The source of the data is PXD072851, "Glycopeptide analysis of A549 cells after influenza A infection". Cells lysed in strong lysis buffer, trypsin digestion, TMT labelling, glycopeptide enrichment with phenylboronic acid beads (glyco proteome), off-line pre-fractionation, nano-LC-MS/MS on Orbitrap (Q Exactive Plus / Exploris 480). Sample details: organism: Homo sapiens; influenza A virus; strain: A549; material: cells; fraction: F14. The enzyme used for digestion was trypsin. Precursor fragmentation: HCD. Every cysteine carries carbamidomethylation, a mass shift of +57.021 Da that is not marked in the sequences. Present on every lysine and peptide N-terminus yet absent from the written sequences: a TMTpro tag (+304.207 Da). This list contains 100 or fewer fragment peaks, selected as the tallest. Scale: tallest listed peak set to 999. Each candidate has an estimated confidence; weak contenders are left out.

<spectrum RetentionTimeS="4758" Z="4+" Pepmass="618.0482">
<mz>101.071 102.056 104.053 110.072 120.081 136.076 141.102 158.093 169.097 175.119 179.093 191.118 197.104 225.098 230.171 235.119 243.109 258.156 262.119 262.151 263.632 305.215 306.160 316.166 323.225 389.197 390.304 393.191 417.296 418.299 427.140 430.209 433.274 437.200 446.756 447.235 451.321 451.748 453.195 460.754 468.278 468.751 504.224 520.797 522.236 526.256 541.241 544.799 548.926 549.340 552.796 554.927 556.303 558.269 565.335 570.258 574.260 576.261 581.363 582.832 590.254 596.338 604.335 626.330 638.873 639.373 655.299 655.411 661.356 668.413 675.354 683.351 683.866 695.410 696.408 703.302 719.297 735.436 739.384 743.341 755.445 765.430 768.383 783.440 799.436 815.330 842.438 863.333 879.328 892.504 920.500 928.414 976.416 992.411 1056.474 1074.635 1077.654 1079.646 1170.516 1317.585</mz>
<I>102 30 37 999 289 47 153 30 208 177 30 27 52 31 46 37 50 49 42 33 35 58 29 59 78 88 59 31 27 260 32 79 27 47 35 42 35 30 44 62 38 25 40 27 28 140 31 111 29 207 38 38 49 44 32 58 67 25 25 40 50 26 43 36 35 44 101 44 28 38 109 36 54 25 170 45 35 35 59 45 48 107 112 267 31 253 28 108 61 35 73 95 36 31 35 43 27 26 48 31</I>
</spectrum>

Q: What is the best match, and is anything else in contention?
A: LMFSHPAFNQLCEHM(+15.99)MR 85% / LMFSHPAFNQLCEHMM(+15.99)R 10%
Positional isomers that this scan does not fully resolve.

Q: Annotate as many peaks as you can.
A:
- 101.071: Imm-Q
- 102.056: Imm-E
- 104.053: Imm-M
- 110.072: Imm-H
- 120.081: Imm-F
- 141.102: int PA-CO
- 158.093: y1-NH3
- 169.097: int PA
- 175.119: y1
- 197.104: int SH-CO
- 225.098: int SH
- 235.119: int HP
- 243.109: int NQ
- 262.119: int FN
- 305.215: cleaved tag
- 306.160: y2
- 316.166: int PAF
- 389.197: y3-CH4SO
- 390.304: a1
- 393.191: int SHPA
- 418.299: b1
- 427.140: int CEH
- 430.209: int PAFN
- 451.748: b5-H2O++
- 453.195: y3
- 460.754: b5++
- 526.256: y4-CH4SO
- 544.799: b7++
- 549.340: b2
- 558.269: int PAFNQ
- 590.254: y4
- 655.299: y5-CH4SO
- 668.413: a3
- 675.354: b9++
- 696.408: b3
- 719.297: y5
- 739.384: b10++
- 755.445: a4
- 765.430: b4-H2O
- 783.440: b4
- 815.330: y6-CH4SO
- 879.328: y6
- 892.504: a5
- 920.500: b5
- 928.414: y7-CH4SO
- 992.411: y7
- 1056.474: y8-CH4SO
- 1170.516: y9-CH4SO
- 1317.585: y10-CH4SO

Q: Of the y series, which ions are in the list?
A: y1, y2, y3, y4, y5, y6 and y7.